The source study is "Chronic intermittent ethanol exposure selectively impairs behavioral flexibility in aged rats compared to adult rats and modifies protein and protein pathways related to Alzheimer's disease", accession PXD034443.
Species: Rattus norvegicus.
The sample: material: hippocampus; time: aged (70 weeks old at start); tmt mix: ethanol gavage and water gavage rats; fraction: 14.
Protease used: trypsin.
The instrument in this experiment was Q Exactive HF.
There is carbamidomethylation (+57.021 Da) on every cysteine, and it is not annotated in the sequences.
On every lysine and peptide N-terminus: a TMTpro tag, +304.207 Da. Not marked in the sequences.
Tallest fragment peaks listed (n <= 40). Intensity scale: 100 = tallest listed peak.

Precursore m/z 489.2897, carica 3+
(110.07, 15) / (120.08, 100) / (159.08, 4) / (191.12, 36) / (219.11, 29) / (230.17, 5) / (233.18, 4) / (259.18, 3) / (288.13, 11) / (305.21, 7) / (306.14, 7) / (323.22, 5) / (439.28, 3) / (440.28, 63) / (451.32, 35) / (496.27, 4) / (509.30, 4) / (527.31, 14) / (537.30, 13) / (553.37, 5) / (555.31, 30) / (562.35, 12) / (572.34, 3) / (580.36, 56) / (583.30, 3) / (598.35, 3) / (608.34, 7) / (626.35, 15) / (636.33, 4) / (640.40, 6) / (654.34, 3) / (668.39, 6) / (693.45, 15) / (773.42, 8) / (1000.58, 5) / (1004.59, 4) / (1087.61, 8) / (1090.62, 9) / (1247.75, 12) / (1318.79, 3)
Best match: FASYIEK
Chance of being right: 0.95
Mods: only the fixed ones; Formula: C57[13C]14H110N10[15N]4O18; Monoisotopic mass: 1464.8474 Da; Precursor error: -0.1 ppm; Explained intensity: 40%; Bond coverage: 3 of 6; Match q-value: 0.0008; Protein match: Glial fibrillary acidic protein (Gfap, P47819); Position in protein: 78-84; Species: Rattus norvegicus; Measured neutral mass: 1464.847 Da
Peaks accounted for: {"120.08": "Imm-F", "305.21": "intact tag", "451.32": "y1", "562.35": "y2-H2O", "580.36": "y2", "693.45": "y3", "773.42": "b4"}